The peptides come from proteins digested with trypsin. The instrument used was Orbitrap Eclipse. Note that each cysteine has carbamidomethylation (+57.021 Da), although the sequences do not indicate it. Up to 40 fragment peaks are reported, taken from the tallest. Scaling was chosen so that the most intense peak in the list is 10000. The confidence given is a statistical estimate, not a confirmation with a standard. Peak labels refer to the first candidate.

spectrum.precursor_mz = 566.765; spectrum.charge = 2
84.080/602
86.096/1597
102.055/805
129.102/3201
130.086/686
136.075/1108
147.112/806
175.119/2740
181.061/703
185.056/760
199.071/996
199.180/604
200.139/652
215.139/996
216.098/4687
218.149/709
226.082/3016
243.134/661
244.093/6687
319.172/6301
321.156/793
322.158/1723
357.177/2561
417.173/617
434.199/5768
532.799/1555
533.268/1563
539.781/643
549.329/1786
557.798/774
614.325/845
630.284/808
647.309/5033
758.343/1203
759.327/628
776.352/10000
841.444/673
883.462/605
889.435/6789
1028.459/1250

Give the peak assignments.
  86.096 Imm-L/I
  102.055 Imm-E
  175.119 y1
  215.139 int(EI-CO)
  216.098 a2
  226.082 b2-H2O
  243.134 int(EI)
  244.093 b2
  319.172 y3
  357.177 b3
  417.173 y4-NH3
  434.199 y4
  533.268 y5
  630.284 y6-NH3
  647.309 y6
  758.343 y7-H2O
  759.327 y7-NH3
  776.352 y7
  889.435 y8

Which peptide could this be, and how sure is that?
NEIENVN(+0.98)GSR
Chance of being right: 0.99